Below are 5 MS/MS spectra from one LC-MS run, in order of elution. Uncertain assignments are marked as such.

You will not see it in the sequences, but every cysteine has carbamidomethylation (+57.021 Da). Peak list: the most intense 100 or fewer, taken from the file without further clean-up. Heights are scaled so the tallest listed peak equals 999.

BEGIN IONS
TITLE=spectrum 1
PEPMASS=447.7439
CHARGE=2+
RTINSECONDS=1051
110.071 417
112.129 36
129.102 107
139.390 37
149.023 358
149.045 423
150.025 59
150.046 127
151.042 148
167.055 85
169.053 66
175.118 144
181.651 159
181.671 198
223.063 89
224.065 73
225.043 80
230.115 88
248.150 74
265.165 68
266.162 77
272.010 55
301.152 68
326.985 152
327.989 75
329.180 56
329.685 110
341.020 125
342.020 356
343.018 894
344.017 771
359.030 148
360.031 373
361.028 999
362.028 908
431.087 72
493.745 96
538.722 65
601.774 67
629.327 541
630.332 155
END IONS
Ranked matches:
- HKPELDR: 60%
Precursor neutral mass: 893.473 Da
Fragment annotation:
110.071	imm H
175.118	y(1)
248.150	b(2)-H2O
266.162	b(2)
629.327	y(5)
630.332	y(5) M+1

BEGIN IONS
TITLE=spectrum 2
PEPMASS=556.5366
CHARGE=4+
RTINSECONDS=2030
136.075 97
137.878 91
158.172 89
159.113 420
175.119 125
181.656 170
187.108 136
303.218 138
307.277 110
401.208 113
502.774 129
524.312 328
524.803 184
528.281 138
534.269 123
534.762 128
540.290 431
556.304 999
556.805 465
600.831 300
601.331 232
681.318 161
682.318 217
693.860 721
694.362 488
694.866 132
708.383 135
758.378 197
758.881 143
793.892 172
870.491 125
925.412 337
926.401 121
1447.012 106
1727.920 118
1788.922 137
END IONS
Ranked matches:
- ASRPAGPAEGESSRPAQGAATVR: 90%
Precursor mass error: +0.9 ppm | Organism: Mycobacterium tuberculosis | Precursor neutral mass: 2222.117 Da
Fragment annotation:
175.119	y(1)
540.290	b(6)
600.831	y(12)²⁺
601.331	y(12)²⁺ M+1
693.860	y(14)²⁺
694.362	y(14)²⁺ M+1
694.866	y(14)²⁺ M+2
708.383	b(8)
758.378	y(15)²⁺
758.881	y(15)²⁺ M+1
793.892	y(16)²⁺
870.491	y(9)

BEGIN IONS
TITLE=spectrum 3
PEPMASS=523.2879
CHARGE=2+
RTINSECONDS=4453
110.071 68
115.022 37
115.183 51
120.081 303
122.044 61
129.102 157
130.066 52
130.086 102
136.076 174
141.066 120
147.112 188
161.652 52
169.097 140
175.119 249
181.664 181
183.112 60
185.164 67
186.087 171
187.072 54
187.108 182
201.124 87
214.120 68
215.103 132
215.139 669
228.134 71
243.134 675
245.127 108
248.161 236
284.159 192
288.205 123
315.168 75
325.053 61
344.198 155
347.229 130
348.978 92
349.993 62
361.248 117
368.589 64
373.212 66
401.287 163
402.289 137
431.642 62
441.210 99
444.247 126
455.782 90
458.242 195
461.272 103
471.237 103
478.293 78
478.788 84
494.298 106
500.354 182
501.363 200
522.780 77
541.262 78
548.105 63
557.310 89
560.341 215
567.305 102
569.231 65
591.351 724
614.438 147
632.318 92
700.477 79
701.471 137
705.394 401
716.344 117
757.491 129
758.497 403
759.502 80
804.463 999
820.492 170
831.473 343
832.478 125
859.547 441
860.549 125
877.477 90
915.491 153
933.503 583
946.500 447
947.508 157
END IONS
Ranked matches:
- VDGNWLITK: 90%
Precursor mass error: +0.8 ppm | Organism: Mycobacterium tuberculosis | Precursor neutral mass: 1044.561 Da
Fragment annotation:
129.102	y(1)-H2O
130.086	y(1)-NH3
147.112	y(1)
187.108	a(2)
215.103	b(2)
248.161	y(2)
361.248	y(3)
831.473	y(7)
832.478	y(7) M+1
946.500	y(8)
947.508	y(8) M+1
Probably mixed in: ANTGSLVLLR (2+, m/z 522.31): y(1) 175.119, b(2) 186.087, y(2) 288.205, y(3) 401.287, y(4) 500.354, y(6) 700.477, y(7) 757.491

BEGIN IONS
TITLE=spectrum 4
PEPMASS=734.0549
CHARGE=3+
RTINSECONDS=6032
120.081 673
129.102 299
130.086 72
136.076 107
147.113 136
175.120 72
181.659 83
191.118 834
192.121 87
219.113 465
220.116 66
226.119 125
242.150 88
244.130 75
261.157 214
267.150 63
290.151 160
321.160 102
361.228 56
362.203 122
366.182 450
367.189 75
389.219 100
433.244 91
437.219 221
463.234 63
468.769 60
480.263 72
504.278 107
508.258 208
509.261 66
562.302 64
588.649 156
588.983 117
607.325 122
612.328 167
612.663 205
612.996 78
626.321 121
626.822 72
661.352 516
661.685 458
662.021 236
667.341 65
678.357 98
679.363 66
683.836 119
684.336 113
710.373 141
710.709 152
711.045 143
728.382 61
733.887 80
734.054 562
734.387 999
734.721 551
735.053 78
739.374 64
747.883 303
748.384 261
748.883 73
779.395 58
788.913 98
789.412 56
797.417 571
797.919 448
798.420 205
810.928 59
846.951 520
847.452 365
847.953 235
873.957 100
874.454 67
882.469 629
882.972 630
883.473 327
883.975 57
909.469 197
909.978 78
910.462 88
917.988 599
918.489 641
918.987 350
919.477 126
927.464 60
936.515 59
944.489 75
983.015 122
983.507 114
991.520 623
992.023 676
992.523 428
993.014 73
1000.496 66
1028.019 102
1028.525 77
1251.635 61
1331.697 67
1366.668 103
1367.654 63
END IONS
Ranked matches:
- AFFAAVVKDEADRLYAATNK: 99%
Precursor mass error: +4.7 ppm | Organism: Mycobacterium tuberculosis | Precursor neutral mass: 2199.143 Da
Fragment annotation:
120.081	imm F
129.102	y(1)-H2O
130.086	y(1)-NH3
136.076	imm Y
147.113	y(1)
191.118	a(2)
192.121	a(2) M+1
219.113	b(2)
220.116	b(2) M+1
242.150	AAV internal
244.130	y(2)-NH3
261.157	y(2)
290.151	FAA internal
362.203	y(3)
366.182	b(3)
367.189	b(3) M+1
389.219	FAAV internal
433.244	y(4)
437.219	b(4)
468.769	y(8)²⁺
480.263	a(5)
504.278	y(5)
508.258	b(5)
509.261	b(5) M+1
607.325	b(6)
612.328	y(17)³⁺
612.663	y(17)³⁺ M+1
612.996	y(17)³⁺ M+2
626.321	y(11)²⁺
626.822	y(11)²⁺ M+1
661.352	y(18)³⁺
661.685	y(18)³⁺ M+1
662.021	y(18)³⁺ M+2
667.341	y(6)
683.836	y(12)²⁺
684.336	y(12)²⁺ M+1
710.373	y(19)³⁺
710.709	y(19)³⁺ M+1
711.045	y(19)³⁺ M+2
728.382	p-NH3³⁺
734.054	p³⁺
734.387	p³⁺ M+1
734.721	p³⁺ M+2
735.053	p³⁺ M+3
739.374	y(13)-NH3²⁺
747.883	y(13)²⁺
748.384	y(13)²⁺ M+1
748.883	y(13)²⁺ M+2
788.913	y(14)-NH3²⁺
789.412	y(14)-NH3²⁺ M+1
797.417	y(14)²⁺
797.919	y(14)²⁺ M+1
798.420	y(14)²⁺ M+2
846.951	y(15)²⁺
847.452	y(15)²⁺ M+1
847.953	y(15)²⁺ M+2
873.957	y(16)-NH3²⁺
874.454	y(16)-NH3²⁺ M+1
882.469	y(16)²⁺
882.972	y(16)²⁺ M+1
883.473	y(16)²⁺ M+2
883.975	y(16)²⁺ M+3
909.469	y(17)-NH3²⁺
909.978	y(17)-NH3²⁺ M+1
917.988	y(17)²⁺
918.489	y(17)²⁺ M+1
918.987	y(17)²⁺ M+2
936.515	y(8)
983.015	y(18)-NH3²⁺
991.520	y(18)²⁺
992.023	y(18)²⁺ M+1
992.523	y(18)²⁺ M+2
1251.635	y(11)
1366.668	y(12)

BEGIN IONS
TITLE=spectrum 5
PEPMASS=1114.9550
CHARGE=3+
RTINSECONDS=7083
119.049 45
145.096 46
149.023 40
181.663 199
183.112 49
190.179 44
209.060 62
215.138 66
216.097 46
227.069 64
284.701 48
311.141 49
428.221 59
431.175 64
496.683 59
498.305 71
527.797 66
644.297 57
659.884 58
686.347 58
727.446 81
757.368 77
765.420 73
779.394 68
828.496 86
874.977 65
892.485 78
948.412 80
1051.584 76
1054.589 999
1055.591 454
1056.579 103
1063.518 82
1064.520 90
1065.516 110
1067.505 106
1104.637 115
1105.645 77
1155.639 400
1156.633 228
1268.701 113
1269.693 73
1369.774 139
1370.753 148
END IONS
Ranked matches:
- LLRDPPAELVGGVVDTDLLTLTPETPLAAVTR: 90%
Precursor mass error: -0.4 ppm | Organism: Mycobacterium tuberculosis | Precursor neutral mass: 3341.843 Da
Fragment annotation:
215.138	LT internal
431.175	VDTD internal
498.305	b(4)
527.797	y(10)²⁺
727.446	y(7)
828.496	y(8)
892.485	b(8)
1054.589	y(10)
1055.591	y(10) M+1
1104.637	b(10)
1105.645	b(10) M+1
1155.639	y(11)
1156.633	y(11) M+1
1268.701	y(12)
1269.693	y(12) M+1
1369.774	y(13)

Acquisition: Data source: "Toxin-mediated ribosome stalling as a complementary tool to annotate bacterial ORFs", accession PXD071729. Source species: Mycobacterium tuberculosis H37Rv. Proteins were cut into peptides with trypsin. For these measurements the instrument was Orbitrap Eclipse.